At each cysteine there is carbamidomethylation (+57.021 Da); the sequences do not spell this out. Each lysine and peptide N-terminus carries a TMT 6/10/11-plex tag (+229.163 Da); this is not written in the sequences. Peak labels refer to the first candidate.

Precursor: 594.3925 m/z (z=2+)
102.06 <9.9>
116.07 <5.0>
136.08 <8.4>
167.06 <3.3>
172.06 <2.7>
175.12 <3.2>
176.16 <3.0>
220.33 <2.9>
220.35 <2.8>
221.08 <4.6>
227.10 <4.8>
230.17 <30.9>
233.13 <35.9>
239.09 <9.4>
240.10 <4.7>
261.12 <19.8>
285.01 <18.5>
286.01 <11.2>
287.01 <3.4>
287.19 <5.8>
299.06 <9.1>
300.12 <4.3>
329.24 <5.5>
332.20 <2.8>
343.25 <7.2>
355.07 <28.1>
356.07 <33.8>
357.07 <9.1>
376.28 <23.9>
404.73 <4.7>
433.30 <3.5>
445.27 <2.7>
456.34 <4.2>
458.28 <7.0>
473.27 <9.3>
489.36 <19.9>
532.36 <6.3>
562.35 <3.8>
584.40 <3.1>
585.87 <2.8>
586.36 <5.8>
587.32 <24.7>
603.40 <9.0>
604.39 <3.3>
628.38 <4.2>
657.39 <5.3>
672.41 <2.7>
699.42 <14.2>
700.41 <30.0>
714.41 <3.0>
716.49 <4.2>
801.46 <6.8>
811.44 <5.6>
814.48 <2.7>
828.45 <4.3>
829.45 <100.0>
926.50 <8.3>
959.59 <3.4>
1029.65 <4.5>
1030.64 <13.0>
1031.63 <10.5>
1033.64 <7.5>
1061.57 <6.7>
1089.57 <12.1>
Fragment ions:
ion	m/z
y(1)	376.28
y(2)	489.36
b(1)	287.19
b(4)	628.38
b(5)	699.42
y(4)-NH3	672.41
precursor-NH3(2+)	585.87
Imm-E	102.06
whole tag	230.17
Peptide candidates:
- GVLEALK (tentative)
- DLIGAIK (doubtful)
The evidence is split between these peptides.
Probable second peptide in the scan: GWLAGVK (2+, m/z 594.88): b(2) 473.27, y(3) 532.36, b(3) 586.36, y(4) 603.40, b(4) 657.39, b(5) 714.41, y(5) 716.49

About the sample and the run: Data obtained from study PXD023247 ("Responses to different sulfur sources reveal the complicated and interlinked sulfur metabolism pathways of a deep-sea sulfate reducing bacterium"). The sample material stems from Oceanidesulfovibrio marinus. The sample: run type: fraction series; strain: CS1; material: cells. The protease used was trypsin. Peptides were fragmented with HCD and the spectra were recorded on Q Exactive Plus.